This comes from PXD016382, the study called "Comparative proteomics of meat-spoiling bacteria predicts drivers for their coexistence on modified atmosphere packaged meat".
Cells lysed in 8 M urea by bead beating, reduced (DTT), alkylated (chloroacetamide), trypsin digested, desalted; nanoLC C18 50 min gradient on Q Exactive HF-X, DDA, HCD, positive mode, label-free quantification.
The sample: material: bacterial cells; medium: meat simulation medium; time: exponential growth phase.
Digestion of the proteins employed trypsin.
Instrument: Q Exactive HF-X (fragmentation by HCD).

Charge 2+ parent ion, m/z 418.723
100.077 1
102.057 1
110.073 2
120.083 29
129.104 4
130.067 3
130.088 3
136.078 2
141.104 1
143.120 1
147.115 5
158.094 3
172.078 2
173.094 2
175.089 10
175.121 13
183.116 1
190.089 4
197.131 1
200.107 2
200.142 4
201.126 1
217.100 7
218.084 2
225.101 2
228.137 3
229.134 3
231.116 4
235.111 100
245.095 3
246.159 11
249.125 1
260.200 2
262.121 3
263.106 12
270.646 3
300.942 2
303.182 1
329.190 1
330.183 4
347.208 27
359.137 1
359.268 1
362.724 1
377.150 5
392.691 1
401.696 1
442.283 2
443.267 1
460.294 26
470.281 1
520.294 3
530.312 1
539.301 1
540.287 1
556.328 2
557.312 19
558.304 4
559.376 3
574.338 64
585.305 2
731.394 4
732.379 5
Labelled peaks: imm(F) = 120.083, y1-NH3 = 158.094, internal TA = 173.094, y1 = 175.121, internal NL-CO = 200.142, internal NL = 228.137, y2-NH3 = 229.134, a2 = 235.111, b2-H2O = 245.095, y2 = 246.159, internal FN = 262.121, b2 = 263.106, y3-NH3 = 330.183, y3 = 347.208, b3-H2O = 359.137, b3 = 377.150, y4-H2O = 442.283, y4-NH3 = 443.267, y4 = 460.294, y5-H2O = 556.328, y5-NH3 = 557.312, y5 = 574.338
Proposed peptide: DFNLTAR, probability 99%
Elemental formula: C36H57N11O12 | Matched intensity: 77% | Backbone bonds with an ion: 5 of 6 | Neutral mass: 835.431 Da | Residues whose order the peaks leave open: D1-F2